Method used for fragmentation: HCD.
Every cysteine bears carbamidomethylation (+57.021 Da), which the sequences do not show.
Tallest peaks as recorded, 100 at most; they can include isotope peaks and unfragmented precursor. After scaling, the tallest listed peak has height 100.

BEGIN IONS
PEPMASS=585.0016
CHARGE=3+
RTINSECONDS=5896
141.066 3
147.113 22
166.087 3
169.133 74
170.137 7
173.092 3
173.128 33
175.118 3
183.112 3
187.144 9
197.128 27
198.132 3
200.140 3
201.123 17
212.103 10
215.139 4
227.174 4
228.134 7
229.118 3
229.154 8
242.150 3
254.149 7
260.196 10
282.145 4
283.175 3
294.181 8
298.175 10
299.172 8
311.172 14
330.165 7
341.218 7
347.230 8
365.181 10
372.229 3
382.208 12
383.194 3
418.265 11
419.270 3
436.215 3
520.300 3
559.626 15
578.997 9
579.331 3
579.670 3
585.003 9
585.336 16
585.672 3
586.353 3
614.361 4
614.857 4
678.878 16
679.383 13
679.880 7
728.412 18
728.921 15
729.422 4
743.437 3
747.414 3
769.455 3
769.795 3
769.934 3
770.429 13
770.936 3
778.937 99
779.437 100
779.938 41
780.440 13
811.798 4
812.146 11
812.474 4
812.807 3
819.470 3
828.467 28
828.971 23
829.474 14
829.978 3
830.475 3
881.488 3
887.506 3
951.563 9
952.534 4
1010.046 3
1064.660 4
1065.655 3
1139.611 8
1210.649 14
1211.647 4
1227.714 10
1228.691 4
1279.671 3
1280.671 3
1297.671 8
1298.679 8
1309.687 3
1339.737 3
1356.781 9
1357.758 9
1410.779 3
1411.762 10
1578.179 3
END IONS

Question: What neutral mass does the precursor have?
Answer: First m/z − 1.00728, then × 3: 1751.983 Da.

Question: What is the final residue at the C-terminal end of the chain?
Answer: K = lysine.

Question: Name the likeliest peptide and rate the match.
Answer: PVTVEYITRYIASLK
Probability correct: 99%

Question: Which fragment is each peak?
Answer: 779.437 -> y13 2+ isotope, 778.937 -> y13 2+, 169.133 -> a2, 779.938 -> y13 2+ 2nd isotope, 828.467 -> y14 2+, 197.128 -> b2, 828.971 -> y14 2+ isotope, 147.113 -> y1, 728.412 -> y12 2+, 201.123 -> y4-NH3 2+, 585.336 -> parent 3+ isotope, 678.878 -> y11 2+, 829.474 -> y14 2+ 2nd isotope, 679.383 -> y11 2+ isotope, 780.440 -> y13 2+ 3rd isotope, 770.429 -> y13-NH3 2+, 418.265 -> y4, 260.196 -> y2, 298.175 -> b3, 1227.714 -> y10, 951.563 -> y8, 578.997 -> parent-H2O 3+, 187.144 -> IT-CO internal, 585.003 -> parent 3+, 347.230 -> y3, 170.137 -> a2 isotope, 330.165 -> TVE internal, 679.880 -> y11 2+ 2nd isotope, 614.857 -> y10 2+ isotope, 215.139 -> IT internal, 614.361 -> y10 2+, 1064.660 -> y9, 579.331 -> parent-H2O 3+ isotope, 198.132 -> b2 isotope, 579.670 -> parent-H2O 3+ 2nd isotope, 819.470 -> y14-H2O 2+, 829.978 -> y14 2+ 3rd isotope, 1339.737 -> y11-NH3, 419.270 -> y4 isotope, 1065.655 -> y9 isotope, 229.118 -> VE internal, 769.934 -> y13-H2O 2+, 585.672 -> parent 3+ 2nd isotope, 770.936 -> y13-NH3 2+ isotope, 747.414 -> b13 2+

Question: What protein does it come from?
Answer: Proteasome subunit alpha type-7 (PSMA7, O14818), residues 101 to 115.

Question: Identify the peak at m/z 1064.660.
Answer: Peak m/z 1064.660 -> y9: the last 9 residues (ITRYIASLK), charge 1+.

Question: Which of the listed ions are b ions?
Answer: b2, b3 and b13.